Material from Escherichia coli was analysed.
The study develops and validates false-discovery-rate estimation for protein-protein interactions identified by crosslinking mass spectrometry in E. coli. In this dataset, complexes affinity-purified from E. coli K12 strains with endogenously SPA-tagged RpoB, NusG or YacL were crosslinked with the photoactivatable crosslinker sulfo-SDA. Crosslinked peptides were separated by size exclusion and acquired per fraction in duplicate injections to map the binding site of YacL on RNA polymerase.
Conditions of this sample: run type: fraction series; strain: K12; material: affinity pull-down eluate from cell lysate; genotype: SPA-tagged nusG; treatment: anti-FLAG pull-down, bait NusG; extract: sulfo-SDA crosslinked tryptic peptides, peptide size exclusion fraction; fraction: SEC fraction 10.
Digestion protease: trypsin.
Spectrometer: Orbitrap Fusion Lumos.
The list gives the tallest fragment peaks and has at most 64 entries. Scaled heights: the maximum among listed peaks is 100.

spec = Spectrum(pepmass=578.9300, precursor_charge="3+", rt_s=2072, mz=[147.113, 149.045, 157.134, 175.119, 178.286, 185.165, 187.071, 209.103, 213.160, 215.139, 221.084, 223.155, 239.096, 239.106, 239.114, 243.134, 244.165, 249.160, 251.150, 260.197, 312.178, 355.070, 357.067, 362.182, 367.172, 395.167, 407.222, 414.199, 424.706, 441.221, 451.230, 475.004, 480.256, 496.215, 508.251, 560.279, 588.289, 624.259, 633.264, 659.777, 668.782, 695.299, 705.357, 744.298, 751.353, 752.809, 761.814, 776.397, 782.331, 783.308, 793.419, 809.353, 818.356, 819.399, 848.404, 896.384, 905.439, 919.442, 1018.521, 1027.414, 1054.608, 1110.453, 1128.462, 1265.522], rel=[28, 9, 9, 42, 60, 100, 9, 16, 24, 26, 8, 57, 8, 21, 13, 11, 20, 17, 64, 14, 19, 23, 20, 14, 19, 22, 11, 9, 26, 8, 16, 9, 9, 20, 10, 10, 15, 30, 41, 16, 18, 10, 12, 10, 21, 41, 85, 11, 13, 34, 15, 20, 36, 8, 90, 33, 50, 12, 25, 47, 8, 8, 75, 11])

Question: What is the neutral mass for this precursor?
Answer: The m/z less the proton mass (1.00728), all multiplied by 3, is 1733.768 Da.

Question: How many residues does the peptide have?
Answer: Number of residues: 15.

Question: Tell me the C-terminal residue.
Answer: It is arginine (R).

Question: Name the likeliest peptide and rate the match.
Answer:
1. VLGEAHTMNSDEFER: firm, 99%

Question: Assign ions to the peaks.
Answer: 175.119 is y1+, 185.165 is a2+, 187.071 is int. GE, 209.103 is int. AH, 213.160 is b2+, 239.114 is int. HT, 395.167 is int. GEAH, 451.230 is y3+, 624.259 is y10-H2O++, 633.264 is y10++, 659.777 is y11-H2O++, 668.782 is y11++, 695.299 is y5+, 752.809 is y13-H2O++, 761.814 is y13++, 782.331 is y6+, 809.353 is y14-H2O++, 818.356 is y14++, 1027.414 is y8+, 1110.453 is y9-H2O+, 1128.462 is y9+, 1265.522 is y10+